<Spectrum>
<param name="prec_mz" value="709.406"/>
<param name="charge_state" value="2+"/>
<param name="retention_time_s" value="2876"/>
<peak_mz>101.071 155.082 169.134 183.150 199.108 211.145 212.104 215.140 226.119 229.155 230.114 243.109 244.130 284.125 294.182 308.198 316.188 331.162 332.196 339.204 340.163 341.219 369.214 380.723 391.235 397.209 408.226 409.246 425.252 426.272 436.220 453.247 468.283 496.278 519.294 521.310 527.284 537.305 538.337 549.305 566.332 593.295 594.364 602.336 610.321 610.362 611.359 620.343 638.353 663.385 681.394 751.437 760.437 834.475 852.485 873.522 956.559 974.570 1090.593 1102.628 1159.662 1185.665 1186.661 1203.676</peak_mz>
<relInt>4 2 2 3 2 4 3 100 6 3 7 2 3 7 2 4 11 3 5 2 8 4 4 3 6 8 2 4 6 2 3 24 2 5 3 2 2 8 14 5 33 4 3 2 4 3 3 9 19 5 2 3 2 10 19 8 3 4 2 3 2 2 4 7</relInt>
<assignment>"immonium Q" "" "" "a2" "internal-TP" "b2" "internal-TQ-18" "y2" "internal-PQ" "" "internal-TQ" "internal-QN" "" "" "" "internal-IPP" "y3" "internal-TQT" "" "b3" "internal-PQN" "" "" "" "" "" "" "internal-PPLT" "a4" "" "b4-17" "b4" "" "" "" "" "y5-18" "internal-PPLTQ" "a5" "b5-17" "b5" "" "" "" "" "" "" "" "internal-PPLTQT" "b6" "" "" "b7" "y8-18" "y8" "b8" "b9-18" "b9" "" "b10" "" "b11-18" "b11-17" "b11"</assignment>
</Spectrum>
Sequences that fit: {"LPQNIPPLTQTPV": "almost certain"}
Formula: C65H108N16O19 | Monoisotopic mass: 1416.7977 Da | Matched intensity: 77% | Cleavages seen: 10 of 12 | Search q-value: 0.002 | Precursor neutral mass: 1416.797 Da

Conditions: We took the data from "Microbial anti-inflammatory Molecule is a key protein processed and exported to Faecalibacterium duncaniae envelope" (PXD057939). Species: Faecalibacterium duncaniae. Experimental condition: strain: A2-165; medium: BHIS-GAC (brain heart infusion, yeast extract, glucose, acetate, cysteine); material: culture supernatant; extract: Oasis HLB solid-phase extraction, 10 kDa filtrate (peptides); time: 25 h (late stationary phase). Digestion protocol: none (no protease). Instrument: Orbitrap Fusion Lumos, HCD.